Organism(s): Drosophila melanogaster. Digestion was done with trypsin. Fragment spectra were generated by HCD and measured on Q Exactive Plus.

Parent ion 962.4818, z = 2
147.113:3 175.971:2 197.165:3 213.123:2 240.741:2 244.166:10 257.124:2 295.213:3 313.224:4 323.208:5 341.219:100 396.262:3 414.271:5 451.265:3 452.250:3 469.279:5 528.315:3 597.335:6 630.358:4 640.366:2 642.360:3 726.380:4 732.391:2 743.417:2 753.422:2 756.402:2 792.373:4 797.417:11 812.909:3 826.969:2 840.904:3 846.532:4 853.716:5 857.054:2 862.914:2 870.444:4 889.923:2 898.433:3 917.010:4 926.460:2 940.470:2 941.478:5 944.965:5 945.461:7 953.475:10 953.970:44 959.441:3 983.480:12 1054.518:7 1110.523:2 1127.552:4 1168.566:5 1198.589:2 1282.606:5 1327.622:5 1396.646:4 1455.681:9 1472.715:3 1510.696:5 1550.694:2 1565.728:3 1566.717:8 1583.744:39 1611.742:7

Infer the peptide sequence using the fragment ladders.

For the precursor at m/z 962.4818 in charge state 2+, the neutral mass is 1922.949 Da.

Reading the y ions from the C-terminus, with water plus a proton (19.018) as the start:
y1 147.113: +128.095 = K
y2 244.166: +97.053 = P
y3 341.219: +97.053 = P
y4 469.279: +128.060 = Q
y5 597.335: +128.056 = Q
y6 726.380: +129.045 = E
y7 797.417: +71.037 = A
y8 926.460: +129.043 = E
y9 983.480: +57.020 = G
y10 1054.518: +71.038 = A
y11 1168.566: +114.048 = N
y12 1282.606: +114.040 = N
y13 1396.646: +114.040 = N
y14 1510.696: +114.050 = N
y15 1611.742: +101.046 = T
MH+ minus the last y ion: 312.21 = possibly R + R

b-ion series, N-terminus onward, starting at 1.007 (a proton):
b ion 313.224: +312.217 = possibly R + R
b ion 414.271: +101.047 = T
b ion 528.315: +114.044 = N
b ion 642.360: +114.045 = N
b ion 756.402: +114.042 = N
b ion 870.444: +114.042 = N
b ion 941.478: +71.034 = A
b ion 1127.552: +186.074 = possibly W, or A + D, or E + G
b ion 1198.589: +71.037 = A
b ion 1327.622: +129.033 = E
b ion 1455.681: +128.059 = Q
b ion 1583.744: +128.063 = Q
The last b ion falls 322.20 short of MH+ minus water, which corresponds to an unresolved gap

Together the steps give [312.217]TNNNNAGEAEQQPPK, with each open stretch written as its mass.

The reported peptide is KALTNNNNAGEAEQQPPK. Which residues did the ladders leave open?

The gap of 312.217 is KAL, calculated 312.216.
The peptide's calculated mass is 1922.945 Da.

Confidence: 99%
Identified fragments:
341.219: y3
953.970: precursor-NH3²⁺
1583.744: b15
983.480: y9
797.417: y7
953.475: precursor-H2O²⁺
244.166: y2
1455.681: b14
1566.717: b15-NH3
1054.518: y10
1611.742: y15
597.335: y5
1327.622: b13
1510.696: y14
1282.606: y12
414.271: b4
469.279: y4
1168.566: y11
323.208: y3-H2O
941.478: b9
870.444: b8
1127.552: b11
1396.646: y13
313.224: b3
726.380: y6
792.373: b15²⁺
295.213: b3-H2O
396.262: b4-H2O
451.265: y4-H2O
147.113: y1
898.433: y17²⁺
528.315: b5
452.250: y4-NH3
642.360: b6
840.904: b16²⁺
1565.728: b15-H2O
1198.589: b12
756.402: b7
862.914: y16²⁺
889.923: y17-NH3²⁺
1110.523: b11-NH3
926.460: y8
257.124: internal QQ